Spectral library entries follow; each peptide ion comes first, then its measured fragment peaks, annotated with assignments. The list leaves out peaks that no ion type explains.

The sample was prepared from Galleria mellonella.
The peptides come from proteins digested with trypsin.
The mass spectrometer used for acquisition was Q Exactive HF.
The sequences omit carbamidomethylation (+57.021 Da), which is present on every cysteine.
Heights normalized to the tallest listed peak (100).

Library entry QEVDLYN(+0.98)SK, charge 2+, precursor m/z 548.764
234.145|100 <y(2)>
740.348|62 <y(6)>
512.236|53 <y(4)>
349.173|44 <y(3)>
454.194|43 <b(4)-H2O>
625.320|43 <y(5)>
539.758|38 <precursor-H2O 2+>
839.416|31 <y(7)>
845.371|30 <b(7)-H2O>
240.098|29 <b(2)-H2O>
567.278|24 <b(5)-H2O>
455.180|24 <b(4)-NH3>
241.082|20 <b(2)-NH3>
215.103|20 <internal VD>
230.114|17 <a(2)>
216.135|16 <y(2)-H2O>
201.124|14 <internal EV-CO>
340.150|13 <b(3)-NH3>
339.168|13 <b(3)-H2O>
258.108|11 <b(2)>
331.163|9 <y(3)-H2O>
722.340|9 <y(6)-H2O>
229.119|9 <internal EV>
730.341|8 <b(6)-H2O>
392.183|8 <internal DLY>
328.186|7 <internal VDL>
279.098|6 <internal YN(+0.98)>
494.226|6 <y(4)-H2O>
968.459|5 <y(8)>
249.161|5 <internal LY-CO>
366.128|4 <internal YN(+0.98)S>
821.402|4 <y(7)-H2O>
932.406|4 <b(8)-H2O>
217.119|3 <y(2)-NH3>
507.209|3 <internal DLYN(+0.98)>
326.135|3 <internal EVD-H2O>
357.179|3 <b(3)>
332.145|2 <y(3)-NH3>
344.144|2 <internal EVD>
277.156|2 <internal LY>
Confidence: secure

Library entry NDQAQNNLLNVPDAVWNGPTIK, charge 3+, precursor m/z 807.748
1197.628|100 <y(11)>
815.444|51 <y(7)>
284.125|32 <internal PDA>
515.320|25 <y(5)>
629.363|24 <y(6)>
898.399|22 <b(8)>
785.315|21 <b(7)>
213.087|21 <internal PD>
985.548|19 <y(9)>
1100.579|17 <y(10)>
914.511|16 <y(8)>
358.136|16 <b(3)>
599.322|14 <y(11) 2+>
228.135|13 <internal NL>
429.173|12 <b(4)>
383.196|11 <internal VPDA>
768.289|10 <b(7)-NH3>
994.461|9 <b(9)-NH3>
1180.609|9 <y(11)-NH3>
458.297|9 <y(4)>
230.077|8 <b(2)>
798.421|8 <y(7)-NH3>
569.274|7 <internal PDAVW>
249.160|7 <y(5)-H2O 2+>
1410.745|7 <y(13)>
671.277|6 <b(6)>
557.233|6 <b(5)>
1125.534|6 <b(10)>
867.469|6 <y(16)-NH3 2+>
341.219|6 <internal NLL>
1011.486|5 <b(9)>
Confidence: secure